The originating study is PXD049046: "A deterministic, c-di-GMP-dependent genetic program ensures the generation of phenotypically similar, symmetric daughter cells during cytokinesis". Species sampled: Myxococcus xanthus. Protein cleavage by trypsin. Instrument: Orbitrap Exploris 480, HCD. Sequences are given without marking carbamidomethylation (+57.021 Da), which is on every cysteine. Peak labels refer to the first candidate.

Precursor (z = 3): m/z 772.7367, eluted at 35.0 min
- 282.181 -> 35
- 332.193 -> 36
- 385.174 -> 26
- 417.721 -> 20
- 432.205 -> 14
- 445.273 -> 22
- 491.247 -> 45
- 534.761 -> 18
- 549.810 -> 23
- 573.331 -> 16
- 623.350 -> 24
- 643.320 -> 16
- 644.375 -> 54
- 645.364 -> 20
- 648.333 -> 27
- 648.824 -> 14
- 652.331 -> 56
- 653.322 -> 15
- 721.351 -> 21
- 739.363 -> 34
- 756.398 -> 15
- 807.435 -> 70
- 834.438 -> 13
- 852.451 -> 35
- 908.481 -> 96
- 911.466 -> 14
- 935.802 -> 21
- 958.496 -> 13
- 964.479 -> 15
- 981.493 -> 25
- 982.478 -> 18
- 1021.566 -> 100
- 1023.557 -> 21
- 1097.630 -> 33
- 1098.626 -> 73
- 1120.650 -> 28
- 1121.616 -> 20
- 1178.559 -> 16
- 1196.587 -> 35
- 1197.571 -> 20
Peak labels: y3 (332.193) | b4 (385.174) | y4 (445.273) | y5 (573.331) | y6 (644.375) | b7 (652.331) | b8-H2O (721.351) | b8 (739.363) | y7 (807.435) | b9-H2O (834.438) | b9 (852.451) | y8 (908.481) | b10 (981.493) | y9 (1021.566) | y10 (1120.650) | b12-H2O (1178.559) | b12 (1196.587)
Suggested sequence: TPDAPAVSLESQVLTYAQLNAK
How sure: fairly confident
Other contenders: -
Modifications: none
Formula: C102H166N26O35
Calculated mass: 2315.2009 Da
Explained intensity: 56%
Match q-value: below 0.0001
Observed mass: 2315.188 Da
Order taken from the database: T1-A4, P5-V7, S11-Q12, N20-K22